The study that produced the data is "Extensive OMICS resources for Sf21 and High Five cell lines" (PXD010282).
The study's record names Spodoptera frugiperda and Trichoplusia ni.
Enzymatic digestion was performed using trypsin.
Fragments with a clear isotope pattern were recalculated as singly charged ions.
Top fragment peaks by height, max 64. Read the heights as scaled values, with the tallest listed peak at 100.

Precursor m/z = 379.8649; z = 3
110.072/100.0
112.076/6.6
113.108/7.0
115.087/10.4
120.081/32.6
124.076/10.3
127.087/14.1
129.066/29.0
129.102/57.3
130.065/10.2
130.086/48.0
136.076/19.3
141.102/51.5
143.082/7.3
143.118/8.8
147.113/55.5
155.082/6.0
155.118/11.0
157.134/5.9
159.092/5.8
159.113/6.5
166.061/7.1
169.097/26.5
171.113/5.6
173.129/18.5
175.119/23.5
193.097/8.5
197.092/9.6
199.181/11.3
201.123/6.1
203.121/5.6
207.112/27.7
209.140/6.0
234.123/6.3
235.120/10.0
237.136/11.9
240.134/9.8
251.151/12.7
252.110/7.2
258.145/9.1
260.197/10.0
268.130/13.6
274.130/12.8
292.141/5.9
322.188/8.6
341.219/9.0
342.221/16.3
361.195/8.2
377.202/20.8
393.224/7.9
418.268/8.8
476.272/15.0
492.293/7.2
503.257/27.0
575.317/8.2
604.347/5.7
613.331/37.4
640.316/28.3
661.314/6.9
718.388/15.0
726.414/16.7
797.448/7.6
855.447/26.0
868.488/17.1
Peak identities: {"y_1+ +K": 147.113, "y_2+ +L": 260.197, "y_4+ +GT": 418.268, "y_5+ +W": 604.347, "y_6+ +N": 718.388, "y_7+ +H": 855.447, "b_2+ +GA": 129.066, "y_1-H2O+": 129.102, "y_1-NH3+": 130.086, "y_4-NH3++": 201.123, "int(GPH)": 292.141, "imm. H": 110.072, "imm. W": 159.092}
Call: GAGPHNWGTLK
Est. probability: 99%
Also possible: none close
Error: +0.2 ppm
Matched intensity: 35%
Bonds covered: 7 of 10
Neutral mass: 1136.573 Da
Order taken from the database: G1-A2, G3-P4, G8-T9